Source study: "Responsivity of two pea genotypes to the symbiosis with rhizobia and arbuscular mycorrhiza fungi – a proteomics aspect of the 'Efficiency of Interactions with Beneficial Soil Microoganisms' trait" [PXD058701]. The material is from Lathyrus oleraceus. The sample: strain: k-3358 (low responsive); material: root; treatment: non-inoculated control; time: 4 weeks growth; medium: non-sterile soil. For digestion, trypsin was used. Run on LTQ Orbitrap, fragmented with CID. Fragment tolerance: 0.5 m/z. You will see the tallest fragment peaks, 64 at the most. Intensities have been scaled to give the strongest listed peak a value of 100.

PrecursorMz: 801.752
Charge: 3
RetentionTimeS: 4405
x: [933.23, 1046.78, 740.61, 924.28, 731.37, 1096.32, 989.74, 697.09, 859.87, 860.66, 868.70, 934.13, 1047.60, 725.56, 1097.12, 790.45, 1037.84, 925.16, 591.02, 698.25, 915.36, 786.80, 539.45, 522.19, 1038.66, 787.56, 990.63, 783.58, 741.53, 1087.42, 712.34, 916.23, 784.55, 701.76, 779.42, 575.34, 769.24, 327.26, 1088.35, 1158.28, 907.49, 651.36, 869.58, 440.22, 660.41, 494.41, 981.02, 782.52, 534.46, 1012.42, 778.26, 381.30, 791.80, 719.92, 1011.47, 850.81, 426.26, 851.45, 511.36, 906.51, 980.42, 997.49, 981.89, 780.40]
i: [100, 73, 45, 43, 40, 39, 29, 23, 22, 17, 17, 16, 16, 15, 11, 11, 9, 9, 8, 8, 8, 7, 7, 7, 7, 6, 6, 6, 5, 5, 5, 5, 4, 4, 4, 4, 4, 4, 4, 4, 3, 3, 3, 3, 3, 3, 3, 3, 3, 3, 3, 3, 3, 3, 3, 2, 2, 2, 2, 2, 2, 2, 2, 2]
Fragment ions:
381.30,y3+ +FSK
575.34,y5+ +GH
712.34,y6+ +H
591.02,y11++
697.09,y13++ +PD
740.61,y14++ +S
933.23,y17++ +EQQ
989.74,y18++ +I
1046.78,y19++ +N
1096.32,y20++ +V
731.37,y20+++
426.26,b4+
539.45,b5+ +I
1011.47,b9+
851.45,y8-NH3+
1037.84,y19-H2O++
859.87,y16-H2O++ or y16-NH3++
868.70,y16++ or y8+
924.28,y17-H2O++ or b8+
Proposed peptides:
1) VLVNIEQQSPDIAQGVHGHFSK | 99%
Modified residues: none
Formula: C106H167N31O33
Calculated mass: 2402.2343 Da
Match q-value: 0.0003
Source protein: S-adenosylmethionine synthase (KIW84_030830, A0A9D5AZU5)
Location: 93-114
Taxon: Pisum sativum
Precursor neutral mass: 2402.234 Da